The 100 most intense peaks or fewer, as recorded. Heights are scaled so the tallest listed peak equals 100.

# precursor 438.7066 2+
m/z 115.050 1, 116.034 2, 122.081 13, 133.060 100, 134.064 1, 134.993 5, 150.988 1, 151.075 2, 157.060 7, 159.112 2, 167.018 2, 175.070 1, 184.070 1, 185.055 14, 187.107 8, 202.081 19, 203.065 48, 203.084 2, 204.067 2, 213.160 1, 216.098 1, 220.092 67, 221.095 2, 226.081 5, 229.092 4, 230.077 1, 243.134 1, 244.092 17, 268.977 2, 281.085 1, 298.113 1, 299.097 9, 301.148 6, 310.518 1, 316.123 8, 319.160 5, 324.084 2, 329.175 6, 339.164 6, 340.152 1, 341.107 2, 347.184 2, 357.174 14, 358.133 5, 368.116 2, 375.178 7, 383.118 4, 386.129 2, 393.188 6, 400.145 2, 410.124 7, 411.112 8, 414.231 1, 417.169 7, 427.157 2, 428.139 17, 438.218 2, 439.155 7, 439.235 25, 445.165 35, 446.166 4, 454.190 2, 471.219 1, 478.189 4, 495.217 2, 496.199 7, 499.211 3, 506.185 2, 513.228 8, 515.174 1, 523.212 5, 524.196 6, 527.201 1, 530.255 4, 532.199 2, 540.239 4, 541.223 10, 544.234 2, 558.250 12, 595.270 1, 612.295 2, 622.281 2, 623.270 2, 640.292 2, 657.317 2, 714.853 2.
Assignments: [(115.050, "y1-H2O"), (116.034, "y1-NH3"), (133.060, "y1"), (134.064, "y1 isotope"), (159.112, "int VS-CO"), (184.070, "b2-H2O"), (185.055, "b2-NH3"), (187.107, "int VS"), (202.081, "b2"), (203.065, "y2-NH3"), (203.084, "b2 isotope"), (204.067, "y2-NH3 isotope"), (213.160, "int IV"), (216.098, "int NE-CO"), (220.092, "y2"), (221.095, "y2 isotope"), (226.081, "int NE-H2O"), (229.092, "int NN"), (243.134, "int EI"), (244.092, "int NE"), (298.113, "b3-H2O"), (299.097, "b3-NH3"), (301.148, "y3-H2O"), (316.123, "b3"), (319.160, "y3"), (339.164, "int NEI-H2O"), (357.174, "int NEI"), (358.133, "int NNE"), (414.231, "y4-H2O"), (417.169, "a4"), (427.157, "b4-H2O"), (428.139, "b4-NH3"), (445.165, "b4"), (446.166, "b4 isotope"), (471.219, "int NNEI"), (530.255, "a5"), (540.239, "b5-H2O"), (541.223, "b5-NH3"), (558.250, "b5"), (640.292, "b6-NH3"), (657.317, "b6")]
Proposed peptides:
1. SNNEIVSN, probability 99%
Elemental formula: C34H57N11O16
Precursor error: +0.2 ppm
Protein: Large ribosomal subunit protein uL24 (rplX, Q9KNZ5)
Position in protein: 98-105
Organism: Vibrio cholerae
Precursor neutral mass: 875.399 Da

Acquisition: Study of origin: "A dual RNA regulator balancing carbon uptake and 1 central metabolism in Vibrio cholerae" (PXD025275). The analysed material came from Vibrio cholerae O1 biovar El Tor str. N16961. Anti-FLAG co-immunoprecipitation from mid-log LB cultures; SP3 cleanup, reduction, alkylation, trypsin digestion; nanoLC on Acclaim PepMap C18 (50 cm) coupled to Q Exactive Plus; Proteome Discoverer SequestHT search. Sample conditions: material: cell lysate immunoprecipitate; genotype: wild type with empty vector control; treatment: anti-FLAG pull-down; medium: LB; time: mid-log phase. Enzyme: trypsin. Recorded with HCD fragmentation (instrument: Q Exactive Plus).